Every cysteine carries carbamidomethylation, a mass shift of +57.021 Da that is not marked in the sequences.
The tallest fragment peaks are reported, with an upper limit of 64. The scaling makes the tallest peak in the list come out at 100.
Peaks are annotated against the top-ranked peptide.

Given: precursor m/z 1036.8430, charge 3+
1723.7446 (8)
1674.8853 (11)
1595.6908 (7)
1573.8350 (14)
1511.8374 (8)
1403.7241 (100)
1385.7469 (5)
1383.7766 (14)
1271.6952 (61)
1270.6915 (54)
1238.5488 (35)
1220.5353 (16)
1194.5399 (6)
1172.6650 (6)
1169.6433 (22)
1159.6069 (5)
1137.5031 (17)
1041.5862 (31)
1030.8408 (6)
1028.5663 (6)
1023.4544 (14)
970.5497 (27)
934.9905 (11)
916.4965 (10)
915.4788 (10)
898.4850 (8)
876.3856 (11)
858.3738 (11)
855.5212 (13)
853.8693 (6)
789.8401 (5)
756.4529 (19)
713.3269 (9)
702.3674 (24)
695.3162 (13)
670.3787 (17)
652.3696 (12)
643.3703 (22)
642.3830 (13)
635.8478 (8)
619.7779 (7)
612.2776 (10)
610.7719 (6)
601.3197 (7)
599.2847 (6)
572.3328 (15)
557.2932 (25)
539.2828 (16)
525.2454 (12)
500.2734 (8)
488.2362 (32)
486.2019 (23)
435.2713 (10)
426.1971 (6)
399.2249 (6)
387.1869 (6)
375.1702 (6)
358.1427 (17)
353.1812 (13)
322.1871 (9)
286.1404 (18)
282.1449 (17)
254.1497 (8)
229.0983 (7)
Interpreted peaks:
322.1871: y2 +FR
435.2713: y3 +L
572.3328: y4 +H
643.3703: y5 +A
756.4529: y6 +L
855.5212: y7 +V
970.5497: y8 +D
1041.5862: y9 +A
1169.6433: y10 +Q
1270.6915: y11 +T
635.8478: y11²⁺
1383.7766: y12 +I
1511.8374: y13 +Q
934.9905: y16²⁺ +PME
612.2776: b10-NH3²⁺
1030.8408: prec-H2O³⁺
286.1404: internal ADV
358.1427: internal PME
399.2249: internal ADVL
486.2019: internal PMEQ
599.2847: internal PMEQI
1271.6952: y11 isotope
Candidates, best first: {"LFQHSTYFN[Deamidated]TPMEQITQADVLAHLFR": "60%", "LFQ[Deamidated]HSTYFNTPMEQITQADVLAHLFR": "25%", "LFQHSTYFNTPMEQITQADVLAHLFR via the M+1 peak": "5%"}
Measured neutral mass: 3107.507 Da

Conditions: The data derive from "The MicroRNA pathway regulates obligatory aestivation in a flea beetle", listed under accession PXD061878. The sample originates from Psylliodes chrysocephalus. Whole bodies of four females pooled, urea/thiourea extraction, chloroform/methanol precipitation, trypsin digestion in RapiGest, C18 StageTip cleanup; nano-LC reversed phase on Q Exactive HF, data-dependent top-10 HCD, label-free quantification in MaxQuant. Sample conditions: material: whole body, adult females (pool of 4). The peptides result from digestion with trypsin. Note that fragmentation was by HCD.